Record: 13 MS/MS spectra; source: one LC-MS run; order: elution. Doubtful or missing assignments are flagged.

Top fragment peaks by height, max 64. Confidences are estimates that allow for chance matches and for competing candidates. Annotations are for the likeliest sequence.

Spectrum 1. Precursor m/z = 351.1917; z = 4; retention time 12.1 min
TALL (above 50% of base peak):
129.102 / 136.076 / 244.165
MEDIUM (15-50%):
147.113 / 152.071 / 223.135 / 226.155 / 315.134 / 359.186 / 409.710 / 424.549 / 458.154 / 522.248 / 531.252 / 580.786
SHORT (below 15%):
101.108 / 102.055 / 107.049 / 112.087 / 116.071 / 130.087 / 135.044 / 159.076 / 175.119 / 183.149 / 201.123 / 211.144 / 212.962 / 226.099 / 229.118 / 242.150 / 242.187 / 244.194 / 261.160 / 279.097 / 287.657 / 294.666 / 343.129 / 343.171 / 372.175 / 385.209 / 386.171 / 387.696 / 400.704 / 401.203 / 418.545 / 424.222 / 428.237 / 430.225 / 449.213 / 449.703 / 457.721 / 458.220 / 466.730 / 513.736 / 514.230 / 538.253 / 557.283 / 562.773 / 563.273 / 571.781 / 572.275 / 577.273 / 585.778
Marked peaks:
mz,ion
175.119,y1
223.135,y3++
287.657,y4++
359.186,y5++
409.710,y6++
466.730,y7++
531.252,y8++
580.786,y9++
430.225,y10+++
242.187,b2
428.237,y3-NH3
557.283,y4-NH3
400.704,y6-H2O++
457.721,y7-H2O++
458.220,y7-NH3++
522.248,y8-H2O++
571.781,y9-H2O++
572.275,y9-NH3++
101.108,immonium K
102.055,immonium E
112.087,immonium R-NH3
Peptide: IKVENTE(+14.02)ENRR (0.80); alternatively IKVENTEE(+14.02)NRR (0.10)
Species: Bos taurus

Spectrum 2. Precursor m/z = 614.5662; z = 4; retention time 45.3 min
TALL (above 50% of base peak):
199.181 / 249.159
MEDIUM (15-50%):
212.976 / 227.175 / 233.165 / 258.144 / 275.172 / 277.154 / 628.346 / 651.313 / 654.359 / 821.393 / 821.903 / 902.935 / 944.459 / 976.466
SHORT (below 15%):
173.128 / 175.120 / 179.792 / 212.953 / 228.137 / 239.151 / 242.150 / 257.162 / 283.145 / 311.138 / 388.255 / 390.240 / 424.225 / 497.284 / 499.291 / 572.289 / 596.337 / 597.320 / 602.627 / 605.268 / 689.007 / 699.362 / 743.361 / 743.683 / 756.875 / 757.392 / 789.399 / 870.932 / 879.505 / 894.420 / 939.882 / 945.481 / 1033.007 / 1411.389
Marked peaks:
mz,ion
275.172,y2
388.255,y3
654.359,y5
879.505,y7
497.284,y8++
699.362,y11++
756.875,y12++
821.393,y13++
902.935,y14++
976.466,y15++
651.313,y15+++
1033.007,y16++
689.007,y16+++
743.361,y17+++
227.175,b2
390.240,b3
257.162,y2-H2O
258.144,y2-NH3
499.291,y4-H2O
789.399,y13-CH4SO++
870.932,y14-CH4SO++
894.420,y14-NH3++
199.181,a2
242.150,int IQ
249.159,int LY-CO
277.154,int LY
283.145,int FY-CO
311.138,int FY
424.225,int YLF
Peptide: ILYLFYEDM(+15.99)KENPKHEIQK via the M+1 peak (0.99)
Calculated monoisotopic mass: 2453.2301 Da | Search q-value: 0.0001

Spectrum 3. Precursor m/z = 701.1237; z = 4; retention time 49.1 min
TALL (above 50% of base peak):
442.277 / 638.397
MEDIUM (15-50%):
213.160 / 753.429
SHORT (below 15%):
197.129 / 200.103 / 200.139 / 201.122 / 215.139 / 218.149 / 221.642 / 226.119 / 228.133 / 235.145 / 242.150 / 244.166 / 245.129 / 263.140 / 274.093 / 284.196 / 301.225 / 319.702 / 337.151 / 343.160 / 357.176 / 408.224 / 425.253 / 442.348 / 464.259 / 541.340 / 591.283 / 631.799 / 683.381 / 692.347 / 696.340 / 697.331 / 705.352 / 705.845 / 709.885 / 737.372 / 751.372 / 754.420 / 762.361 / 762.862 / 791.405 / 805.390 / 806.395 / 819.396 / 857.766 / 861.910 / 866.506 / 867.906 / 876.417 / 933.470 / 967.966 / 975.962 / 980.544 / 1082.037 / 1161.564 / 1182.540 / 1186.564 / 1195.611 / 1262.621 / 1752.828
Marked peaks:
mz,ion
442.277,y4
221.642,y4++
541.340,y5
638.397,y6
319.702,y6++
753.429,y7
866.506,y8
980.544,y9
213.160,b2
284.196,b3
737.372,b13++
1082.037,b19++
425.253,y4-NH3
197.129,int PV
200.103,int AQ
200.139,int NL-CO
201.122,int VT
226.119,int QP
228.133,int NL
343.160,int NLD
357.176,int QEV
Peptide: VIAQPQNHAEKQEVTFNLDPVPVAR via the M+1 peak (0.90)
Calculated monoisotopic mass: 2799.4668 Da | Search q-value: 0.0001 | Species: Bos taurus

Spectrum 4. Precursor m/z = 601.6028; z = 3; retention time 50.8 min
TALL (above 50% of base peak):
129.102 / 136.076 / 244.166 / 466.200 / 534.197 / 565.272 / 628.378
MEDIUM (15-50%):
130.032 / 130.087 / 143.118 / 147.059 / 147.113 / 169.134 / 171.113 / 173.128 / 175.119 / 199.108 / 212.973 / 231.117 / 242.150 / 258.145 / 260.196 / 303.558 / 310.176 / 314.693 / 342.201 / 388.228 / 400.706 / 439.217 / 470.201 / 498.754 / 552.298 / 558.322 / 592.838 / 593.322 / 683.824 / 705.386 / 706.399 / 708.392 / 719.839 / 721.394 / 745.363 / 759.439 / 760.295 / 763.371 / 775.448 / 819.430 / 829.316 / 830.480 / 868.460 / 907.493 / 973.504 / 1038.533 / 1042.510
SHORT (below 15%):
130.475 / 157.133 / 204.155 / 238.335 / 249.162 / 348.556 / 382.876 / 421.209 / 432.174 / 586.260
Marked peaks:
mz,ion
147.113,y1
244.166,y2
558.322,y5
705.386,y6
868.460,y7
1042.510,y8
534.197,b4
760.295,b6
129.102,y1-H2O
130.087,y1-NH3
470.201,b4-CH4SO
136.076,immonium Y
Peptide: RM(+15.99)DDPEC(+71.04)YFNSLPK via the M+1 peak (0.99)
Calculated monoisotopic mass: 1800.7811 Da | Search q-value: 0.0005

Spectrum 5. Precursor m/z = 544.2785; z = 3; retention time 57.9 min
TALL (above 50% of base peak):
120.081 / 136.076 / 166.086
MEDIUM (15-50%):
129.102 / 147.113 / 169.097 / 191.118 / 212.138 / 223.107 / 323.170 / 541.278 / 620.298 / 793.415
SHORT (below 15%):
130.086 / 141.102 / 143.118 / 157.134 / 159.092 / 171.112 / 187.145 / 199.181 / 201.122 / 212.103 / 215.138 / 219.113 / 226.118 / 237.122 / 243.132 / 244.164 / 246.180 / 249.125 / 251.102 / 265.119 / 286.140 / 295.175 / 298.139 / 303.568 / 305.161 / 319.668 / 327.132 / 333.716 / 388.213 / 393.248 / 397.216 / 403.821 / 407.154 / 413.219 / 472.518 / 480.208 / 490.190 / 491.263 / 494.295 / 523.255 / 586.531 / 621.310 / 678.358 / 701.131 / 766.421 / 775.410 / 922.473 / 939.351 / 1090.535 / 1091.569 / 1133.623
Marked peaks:
mz,ion
147.113,y1
246.180,y2
393.248,y3
494.295,y4
793.415,y6
397.216,y6++
922.473,y7
1090.535,y9
219.113,b2
413.219,b4
541.278,b5
129.102,y1-H2O
130.086,y1-NH3
678.358,y5-H2O
775.410,y6-H2O
388.213,y6-H2O++
621.310,b6-NH3
191.118,a2
298.139,int PAE
323.170,int PPQ
491.263,int PPQPA
120.081,immonium F
159.092,immonium W
Peptide: FAPPQPAEPW(+15.99)TFVK (0.75)

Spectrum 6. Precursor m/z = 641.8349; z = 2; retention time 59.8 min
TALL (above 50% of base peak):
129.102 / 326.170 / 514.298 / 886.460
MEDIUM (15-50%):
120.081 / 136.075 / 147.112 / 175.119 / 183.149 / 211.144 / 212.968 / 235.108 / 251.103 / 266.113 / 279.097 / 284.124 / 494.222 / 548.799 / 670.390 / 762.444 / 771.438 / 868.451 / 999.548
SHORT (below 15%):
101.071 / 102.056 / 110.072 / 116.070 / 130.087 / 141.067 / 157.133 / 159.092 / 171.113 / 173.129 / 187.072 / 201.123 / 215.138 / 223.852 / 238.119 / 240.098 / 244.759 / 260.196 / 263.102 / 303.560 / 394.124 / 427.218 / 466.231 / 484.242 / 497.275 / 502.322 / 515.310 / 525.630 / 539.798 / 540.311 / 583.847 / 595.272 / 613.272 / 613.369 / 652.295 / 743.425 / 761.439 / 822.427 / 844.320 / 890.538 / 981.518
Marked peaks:
mz,ion
175.119,y1
514.298,y4
613.369,y5
670.390,y6
771.438,y7
886.460,y8
999.548,y9
548.799,y10++
187.072,b2
284.124,b3
497.275,y4-NH3
868.451,y8-H2O
539.798,y10-H2O++
266.113,b3-H2O
494.222,b5-H2O
595.272,b6-H2O
652.295,b7-H2O
183.149,int PL-CO
211.144,int PL
326.170,int PLD
427.218,int TPLD
484.242,int PLDTG
102.056,immonium E
Peptide: (+27.99)-GTPLDTGVPLER (0.85)
Calculated monoisotopic mass: 1281.6565 Da | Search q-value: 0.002 | Species: Bos taurus

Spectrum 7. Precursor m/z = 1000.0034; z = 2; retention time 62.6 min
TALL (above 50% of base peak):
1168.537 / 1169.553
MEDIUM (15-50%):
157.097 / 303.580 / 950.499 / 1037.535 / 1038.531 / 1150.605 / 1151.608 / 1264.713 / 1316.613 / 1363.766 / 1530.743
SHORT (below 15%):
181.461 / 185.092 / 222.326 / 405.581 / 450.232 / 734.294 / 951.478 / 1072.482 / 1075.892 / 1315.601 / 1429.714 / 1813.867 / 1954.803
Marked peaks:
mz,ion
950.499,y8
1037.535,y9
1150.605,y10
734.294,b7
1038.531,y9 13C
1151.608,y10 13C
Peptide: FDGGEEVLISGEFNSLRK via the M+2 peak (0.40); alternatively FDGGEEVLISGEFN(+0.98)SLRK via the M+1 peak (0.20)

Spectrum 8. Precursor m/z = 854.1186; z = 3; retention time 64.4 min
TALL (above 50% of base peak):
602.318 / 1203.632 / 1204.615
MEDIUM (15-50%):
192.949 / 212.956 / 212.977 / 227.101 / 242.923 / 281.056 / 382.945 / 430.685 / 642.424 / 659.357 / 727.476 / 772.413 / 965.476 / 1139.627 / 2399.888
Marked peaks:
mz,ion
642.424,y6
1203.632,y11
602.318,y11++
772.413,b7
1139.627,y11-CH4SO
Peptide: LSDSQKLPTSWLPEM(+15.99)TSPVISVK via the M+1 peak (0.60)

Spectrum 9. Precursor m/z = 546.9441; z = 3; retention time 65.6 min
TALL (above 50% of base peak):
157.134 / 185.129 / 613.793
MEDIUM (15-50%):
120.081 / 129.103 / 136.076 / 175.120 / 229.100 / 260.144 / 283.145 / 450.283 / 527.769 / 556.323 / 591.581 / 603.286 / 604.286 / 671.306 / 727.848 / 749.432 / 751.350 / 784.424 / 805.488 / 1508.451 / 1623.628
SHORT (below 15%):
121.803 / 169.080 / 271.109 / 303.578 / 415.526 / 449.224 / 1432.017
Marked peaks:
mz,ion
175.120,y1
450.283,y3
749.432,y6
527.769,y8++
613.793,y10++
671.306,y11++
727.848,y12++
185.129,b2
157.134,a2
120.081,immonium F
Peptide: LALDGDSW(+31.99)ADIFKR (0.85)
Calculated monoisotopic mass: 1637.8049 Da | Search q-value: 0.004 | Species: Bos taurus

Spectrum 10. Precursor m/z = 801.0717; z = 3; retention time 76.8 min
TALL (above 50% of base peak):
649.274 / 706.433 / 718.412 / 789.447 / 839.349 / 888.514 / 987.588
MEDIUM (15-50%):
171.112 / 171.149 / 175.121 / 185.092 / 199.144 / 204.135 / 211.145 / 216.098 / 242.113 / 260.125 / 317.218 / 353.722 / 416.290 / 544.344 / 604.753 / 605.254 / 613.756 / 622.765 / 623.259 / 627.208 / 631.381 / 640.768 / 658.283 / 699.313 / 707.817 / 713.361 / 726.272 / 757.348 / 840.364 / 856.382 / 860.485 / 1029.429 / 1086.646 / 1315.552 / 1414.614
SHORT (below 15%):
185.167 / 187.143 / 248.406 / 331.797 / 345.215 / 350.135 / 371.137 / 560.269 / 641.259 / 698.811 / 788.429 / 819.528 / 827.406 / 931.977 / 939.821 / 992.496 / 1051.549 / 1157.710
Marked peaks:
mz,ion
204.135,y2
317.218,y3
416.290,y4
544.344,y6
631.381,y7
718.412,y8
789.447,y9
888.514,y10
987.588,y11
1086.646,y12
1157.710,y13
627.208,b6
726.272,b7
839.349,b8
1029.429,b9
622.765,b11++
1315.552,b12
658.283,b12++
1414.614,b13
707.817,b13++
757.348,b14++
613.756,b11-H2O++
649.274,b12-H2O++
698.811,b13-H2O++
699.313,b13-NH3++
171.112,int AV
171.149,int VV-CO
199.144,int VV
216.098,int NT
Peptide: DSDHGDVLW(+3.99)NTAVVVASSGAVLGK (0.90)
Calculated monoisotopic mass: 2400.1921 Da | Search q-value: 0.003 | Species: Bos taurus

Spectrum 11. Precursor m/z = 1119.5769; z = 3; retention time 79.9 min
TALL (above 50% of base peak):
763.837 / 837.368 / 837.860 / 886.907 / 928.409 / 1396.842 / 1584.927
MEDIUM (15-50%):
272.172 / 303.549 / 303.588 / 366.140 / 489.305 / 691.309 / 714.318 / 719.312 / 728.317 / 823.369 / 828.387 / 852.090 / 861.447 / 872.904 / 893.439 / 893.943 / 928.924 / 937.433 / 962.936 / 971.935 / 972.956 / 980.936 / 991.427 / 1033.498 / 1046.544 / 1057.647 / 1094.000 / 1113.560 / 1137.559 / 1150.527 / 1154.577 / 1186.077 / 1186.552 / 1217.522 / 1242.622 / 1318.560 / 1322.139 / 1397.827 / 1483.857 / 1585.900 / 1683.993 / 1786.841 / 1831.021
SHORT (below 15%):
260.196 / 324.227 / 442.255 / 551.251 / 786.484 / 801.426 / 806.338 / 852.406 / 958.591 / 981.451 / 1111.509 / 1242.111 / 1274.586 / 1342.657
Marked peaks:
mz,ion
260.196,y2
489.305,y5
958.591,y10
1057.647,y11
1396.842,y14
1483.857,y15
1584.927,y16
1683.993,y17
691.309,b6
806.338,b7
991.427,b9
1217.522,b11
1318.560,b12
728.317,b13++
763.837,b14++
837.368,b15++
886.907,b16++
937.433,b17++
980.936,b18++
1094.000,b20++
1150.527,b21++
1342.657,b25++
719.312,b13-H2O++
928.409,b17-H2O++
928.924,b17-NH3++
971.935,b18-H2O++
1113.560,p-H2O+++
Peptide: NFTGRN(+0.98)DANPETHAFVTSPEIVTALAIAGTLK (0.80); alternatively N(+0.98)FTGRNDANPETHAFVTSPEIVTALAIAGTLK (0.10)
Species: Bos taurus

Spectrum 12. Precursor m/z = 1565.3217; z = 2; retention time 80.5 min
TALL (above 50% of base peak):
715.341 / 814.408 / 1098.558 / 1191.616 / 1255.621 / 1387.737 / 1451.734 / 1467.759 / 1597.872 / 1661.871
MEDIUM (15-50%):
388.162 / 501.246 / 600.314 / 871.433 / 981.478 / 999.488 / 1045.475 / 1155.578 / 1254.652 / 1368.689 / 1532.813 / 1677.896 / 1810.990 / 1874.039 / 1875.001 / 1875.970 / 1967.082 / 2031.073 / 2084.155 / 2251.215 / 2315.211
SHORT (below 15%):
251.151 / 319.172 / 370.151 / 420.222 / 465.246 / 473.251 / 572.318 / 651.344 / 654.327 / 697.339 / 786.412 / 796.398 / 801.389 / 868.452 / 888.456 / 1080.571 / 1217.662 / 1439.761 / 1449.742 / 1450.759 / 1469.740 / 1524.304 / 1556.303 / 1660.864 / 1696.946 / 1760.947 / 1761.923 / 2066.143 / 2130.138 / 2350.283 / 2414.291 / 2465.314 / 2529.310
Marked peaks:
mz,ion
319.172,y3
420.222,y4
654.327,y6
801.389,y7
1045.475,y9
1255.621,y11
1451.734,y13
1661.871,y15
1760.947,y16
2031.073,y19
2130.138,y20
2315.211,y22
2414.291,y23
2529.310,y24
1439.761,y27++
388.162,b3
501.246,b4
600.314,b5
715.341,b6
814.408,b7
871.433,b8
999.488,b9
1098.558,b10
1155.578,b11
1254.652,b12
1368.689,b13
1467.759,b14
1677.896,b16
2084.155,b20
1191.616,y11-CH4SO
1387.737,y13-CH4SO
1597.872,y15-CH4SO
1696.946,y16-CH4SO
1810.990,y17-CH4SO
1967.082,y19-CH4SO
2251.215,y22-CH4SO
2350.283,y23-CH4SO
2465.314,y24-CH4SO
370.151,b3-H2O
796.398,b7-H2O
981.478,b9-H2O
1449.742,b14-H2O
1660.864,b16-NH3
2066.143,b20-H2O
473.251,a4
572.318,a5
786.412,a7
1532.813,p-CH4SO++
1556.303,p-NH3++
251.151,int HL
465.246,int HLVD
Peptide: YSHLVDVGQVGVNVPIPVPLPM(+15.99)FSFTGSR via the M+1 peak (0.98)
Calculated monoisotopic mass: 3127.6165 Da | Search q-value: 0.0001 | Species: Bos taurus

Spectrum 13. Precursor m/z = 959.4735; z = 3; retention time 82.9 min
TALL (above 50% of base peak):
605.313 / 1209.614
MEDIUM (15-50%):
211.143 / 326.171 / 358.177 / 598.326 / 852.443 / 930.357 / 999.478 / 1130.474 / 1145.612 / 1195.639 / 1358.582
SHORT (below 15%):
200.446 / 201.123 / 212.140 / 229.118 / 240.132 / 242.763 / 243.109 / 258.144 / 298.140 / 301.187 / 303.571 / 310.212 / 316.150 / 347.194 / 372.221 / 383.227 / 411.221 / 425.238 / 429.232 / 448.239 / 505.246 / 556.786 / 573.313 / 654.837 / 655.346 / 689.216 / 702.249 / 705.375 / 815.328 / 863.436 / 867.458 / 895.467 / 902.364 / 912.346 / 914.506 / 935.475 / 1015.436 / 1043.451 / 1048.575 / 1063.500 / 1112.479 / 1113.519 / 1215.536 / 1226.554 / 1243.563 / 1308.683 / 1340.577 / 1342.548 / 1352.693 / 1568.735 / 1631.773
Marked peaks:
mz,ion
347.194,y3
448.239,y4
705.375,y7
852.443,y8
999.478,y9
556.786,y10++
1209.614,y11
605.313,y11++
1308.683,y12
654.837,y12++
229.118,b2
316.150,b3
429.232,b4
1015.436,b9
1130.474,b10
1243.563,b11
1358.582,b12
1568.735,b14
258.144,y2-H2O
935.475,y9-CH4SO
1145.612,y11-CH4SO
573.313,y11-CH4SO++
298.140,b3-H2O
411.221,b4-H2O
1340.577,b12-H2O
201.123,a2
211.143,int PL
310.212,int PLV
326.171,int LDP
358.177,int PLM(+15.99)
425.238,int DPLV
505.246,int PLM(+15.99)F
Peptide: DISILQC(+47.98)HGDLDPLVPLM(+15.99)FGSLTAEK (0.80)

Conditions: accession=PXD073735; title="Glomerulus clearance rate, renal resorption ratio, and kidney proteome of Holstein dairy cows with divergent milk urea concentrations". Origin (species): Bos taurus. Experimental condition: strain: German Holstein; material: kidney cortex and medulla; medium: total mixed ration, 15% crude protein. Cleavage enzyme: trypsin. Measured on Q Exactive HF.